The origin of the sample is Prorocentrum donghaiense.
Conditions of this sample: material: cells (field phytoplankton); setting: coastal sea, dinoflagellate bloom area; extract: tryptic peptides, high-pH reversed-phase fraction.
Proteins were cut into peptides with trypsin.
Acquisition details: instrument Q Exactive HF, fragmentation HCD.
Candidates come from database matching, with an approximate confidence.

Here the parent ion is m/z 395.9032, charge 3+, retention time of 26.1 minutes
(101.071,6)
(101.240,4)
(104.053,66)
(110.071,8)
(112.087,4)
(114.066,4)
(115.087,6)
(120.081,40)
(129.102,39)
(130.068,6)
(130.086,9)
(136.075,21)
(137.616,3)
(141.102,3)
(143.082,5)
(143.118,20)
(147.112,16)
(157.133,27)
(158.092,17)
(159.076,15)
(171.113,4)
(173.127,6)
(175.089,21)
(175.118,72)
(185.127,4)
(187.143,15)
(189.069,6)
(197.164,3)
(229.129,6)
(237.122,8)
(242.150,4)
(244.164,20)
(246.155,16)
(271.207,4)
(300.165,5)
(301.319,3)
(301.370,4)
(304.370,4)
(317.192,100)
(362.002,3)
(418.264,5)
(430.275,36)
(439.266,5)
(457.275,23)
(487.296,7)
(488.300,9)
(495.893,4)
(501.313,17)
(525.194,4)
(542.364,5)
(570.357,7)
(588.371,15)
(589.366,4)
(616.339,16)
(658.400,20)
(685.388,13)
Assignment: KLSAGIDAIAAR, 0.99
Calculated monoisotopic mass: 1184.6877 Da
Backbone bonds with an ion: 7 of 11
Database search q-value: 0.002
Observed mass: 1184.688 Da
Peak annotations:
ion	m/z
imm R-NH3	112.087
internal AA-CO	115.087
internal AA	143.082
internal GI-CO	143.118
internal AI-CO	157.133
y1-NH3	158.092
internal SA	159.076
internal GI	171.113
y1	175.118
internal AI	185.127
y2-NH3	229.129
internal AGI	242.150
y2	246.155
y3-NH3	300.165
y3	317.192
y4	430.275
b5-H2O	439.266
b5	457.275
y5	501.313
a6	542.364
b6	570.357
y6	616.339
b7	685.388